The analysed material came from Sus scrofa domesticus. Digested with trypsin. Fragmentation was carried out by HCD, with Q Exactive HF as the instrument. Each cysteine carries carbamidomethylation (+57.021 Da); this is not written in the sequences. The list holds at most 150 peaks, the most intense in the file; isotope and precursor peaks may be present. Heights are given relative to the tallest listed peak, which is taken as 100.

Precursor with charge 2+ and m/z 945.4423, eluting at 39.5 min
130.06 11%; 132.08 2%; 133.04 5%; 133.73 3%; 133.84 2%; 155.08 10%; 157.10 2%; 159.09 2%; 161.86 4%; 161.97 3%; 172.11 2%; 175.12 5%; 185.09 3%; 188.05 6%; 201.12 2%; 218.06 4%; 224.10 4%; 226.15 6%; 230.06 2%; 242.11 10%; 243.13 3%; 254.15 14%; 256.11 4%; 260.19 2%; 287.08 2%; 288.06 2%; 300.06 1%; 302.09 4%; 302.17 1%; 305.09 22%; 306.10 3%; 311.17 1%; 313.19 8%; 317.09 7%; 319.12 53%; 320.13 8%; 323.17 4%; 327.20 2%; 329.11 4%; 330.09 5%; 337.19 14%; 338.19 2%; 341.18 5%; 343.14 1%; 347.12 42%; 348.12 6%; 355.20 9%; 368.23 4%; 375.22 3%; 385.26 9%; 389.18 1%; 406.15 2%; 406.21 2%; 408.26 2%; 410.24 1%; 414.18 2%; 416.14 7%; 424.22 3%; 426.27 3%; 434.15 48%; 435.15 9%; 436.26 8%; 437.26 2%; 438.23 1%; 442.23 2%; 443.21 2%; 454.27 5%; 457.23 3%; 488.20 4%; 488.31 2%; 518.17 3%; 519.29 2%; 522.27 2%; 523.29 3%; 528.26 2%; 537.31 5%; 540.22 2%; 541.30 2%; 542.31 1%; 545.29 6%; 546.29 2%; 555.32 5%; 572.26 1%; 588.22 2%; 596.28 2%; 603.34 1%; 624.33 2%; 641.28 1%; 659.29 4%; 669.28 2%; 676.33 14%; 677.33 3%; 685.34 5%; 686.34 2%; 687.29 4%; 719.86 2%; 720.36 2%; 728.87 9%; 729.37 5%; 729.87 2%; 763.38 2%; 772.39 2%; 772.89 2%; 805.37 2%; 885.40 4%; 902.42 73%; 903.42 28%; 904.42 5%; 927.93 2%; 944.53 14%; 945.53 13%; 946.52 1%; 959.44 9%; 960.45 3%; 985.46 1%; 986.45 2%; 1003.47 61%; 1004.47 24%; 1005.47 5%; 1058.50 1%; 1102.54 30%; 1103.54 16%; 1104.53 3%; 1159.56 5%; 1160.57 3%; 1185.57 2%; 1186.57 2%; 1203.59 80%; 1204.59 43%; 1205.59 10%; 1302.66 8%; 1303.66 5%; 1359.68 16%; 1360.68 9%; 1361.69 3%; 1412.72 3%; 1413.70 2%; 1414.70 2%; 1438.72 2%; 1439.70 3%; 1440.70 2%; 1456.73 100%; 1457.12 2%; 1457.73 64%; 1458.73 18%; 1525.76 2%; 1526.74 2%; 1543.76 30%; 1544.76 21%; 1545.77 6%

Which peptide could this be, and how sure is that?
CWSPGVTVTPEMCPIR
Reliability: 0.99

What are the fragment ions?
a1+	133.04
W immonium	159.09
y1+	175.12
int(SP)	185.09
int(VT)	201.12
int(SPG-H2O)	224.10
int(SPG)	242.11
int(PGV)	254.15
int(TVT)	302.17
a2+	319.12
a2+ isotope	320.13
b2-H2O+	329.11
int(SPGV)	341.18
b2+	347.12
b2+ isotope	348.12
int(PGVT)	355.20
y3-NH3+	368.23
y3+	385.26
a3+	406.15
b3-H2O+	416.14
b3+	434.15
b3+ isotope	435.15
int(PGVTV)	454.27
int(PEMC)	518.17
y4-NH3+	528.26
y4+	545.29
y4+ isotope	546.29
int(PGVTVT)	555.32
b5+	588.22
y5-NH3+	659.29
b6-H2O+	669.28
y5+	676.33
y5+ isotope	677.33
b6+	687.29
y13-H2O++	719.86
y13-NH3++	720.36
y13++	728.87
y13++ isotope	729.37
y13++ 2nd isotope	729.87
y14-H2O++	763.38
y14++	772.39
y14++ isotope	772.89
y6+	805.37
y7-NH3+	885.40
y7+	902.42
y7+ isotope	903.42
y7+ 2nd isotope	904.42
y8-H2O+	985.46
y8-NH3+	986.45
y8+	1003.47
y8+ isotope	1004.47
y8+ 2nd isotope	1005.47
y9+	1102.54
y9+ isotope	1103.54
y10-H2O+	1185.57
y10-H2O+ isotope	1186.57
y10+	1203.59
y10+ isotope	1204.59
y10+ 2nd isotope	1205.59
y11+	1302.66
y11+ isotope	1303.66
y12+	1359.68
y12+ isotope	1360.68
y12+ 2nd isotope	1361.69
y13-H2O+	1438.72
y13-NH3+	1439.70
y13-NH3+ isotope	1440.70
y13+	1456.73
y13+ isotope	1457.73
y13+ 2nd isotope	1458.73
y14-H2O+	1525.76
y14-NH3+	1526.74
y14+	1543.76
y14+ isotope	1544.76
y14+ 2nd isotope	1545.77

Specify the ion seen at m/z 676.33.
m/z 676.33, ion y5+, the last 5 residues (MCPIR), charge 1+.

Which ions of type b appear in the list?
b2, b3, b5 and b6.